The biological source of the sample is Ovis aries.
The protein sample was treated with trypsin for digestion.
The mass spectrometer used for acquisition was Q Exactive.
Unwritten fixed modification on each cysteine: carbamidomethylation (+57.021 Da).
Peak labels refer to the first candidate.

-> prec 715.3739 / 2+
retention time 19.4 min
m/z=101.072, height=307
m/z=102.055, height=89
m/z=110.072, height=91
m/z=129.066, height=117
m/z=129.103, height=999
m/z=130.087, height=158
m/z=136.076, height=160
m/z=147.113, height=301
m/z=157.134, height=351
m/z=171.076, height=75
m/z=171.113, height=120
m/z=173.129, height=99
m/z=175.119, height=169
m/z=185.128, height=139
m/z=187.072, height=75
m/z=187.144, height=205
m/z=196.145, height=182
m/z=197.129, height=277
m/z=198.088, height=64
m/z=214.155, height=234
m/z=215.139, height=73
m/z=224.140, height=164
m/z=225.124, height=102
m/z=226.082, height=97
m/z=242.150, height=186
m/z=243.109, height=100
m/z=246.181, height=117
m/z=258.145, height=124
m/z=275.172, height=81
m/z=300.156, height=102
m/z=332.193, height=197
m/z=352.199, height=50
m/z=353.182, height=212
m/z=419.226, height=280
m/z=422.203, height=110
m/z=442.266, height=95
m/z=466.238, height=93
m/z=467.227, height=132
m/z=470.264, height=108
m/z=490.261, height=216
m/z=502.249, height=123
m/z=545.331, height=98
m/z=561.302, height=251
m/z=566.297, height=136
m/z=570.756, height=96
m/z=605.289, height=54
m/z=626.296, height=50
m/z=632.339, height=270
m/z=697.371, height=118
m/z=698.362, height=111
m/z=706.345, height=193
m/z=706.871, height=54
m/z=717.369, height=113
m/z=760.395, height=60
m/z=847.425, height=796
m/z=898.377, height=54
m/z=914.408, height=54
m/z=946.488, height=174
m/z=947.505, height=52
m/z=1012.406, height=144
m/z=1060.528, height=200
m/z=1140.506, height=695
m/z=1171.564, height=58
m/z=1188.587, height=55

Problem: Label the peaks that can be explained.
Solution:
m/z 147.113: y(1) +K
m/z 275.172: y(3) +GA
m/z 332.193: y(4) +G
m/z 419.226: y(5) +S
m/z 490.261: y(6) +A
m/z 561.302: y(7) +A
m/z 632.339: y(8) +A
m/z 760.395: y(9) +Q
m/z 847.425: y(10) +S
m/z 946.488: y(11) +V
m/z 1060.528: y(12) +N
m/z 1188.587: y(13) +Q
m/z 242.150: b(2) +QL
m/z 129.103: y(1)-H2O
m/z 130.087: y(1)-NH3
m/z 258.145: y(3)-NH3
m/z 1171.564: y(13)-NH3
m/z 224.140: b(2)-H2O
m/z 225.124: b(2)-NH3
m/z 352.199: b(3)-H2O
m/z 353.182: b(3)-NH3
m/z 466.238: b(4)-H2O
m/z 467.227: b(4)-NH3
m/z 566.297: b(5)-NH3
m/z 101.072: a(1)
m/z 214.155: a(2)
m/z 706.871: p-NH3²⁺
m/z 129.066: internal GA
m/z 243.109: internal QN

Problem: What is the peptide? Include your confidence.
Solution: QLQNVSQAAASGGAK (secure)

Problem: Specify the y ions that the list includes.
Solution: y1, y3, y4, y5, y6, y7, y8, y9, y10, y11, y12 and y13.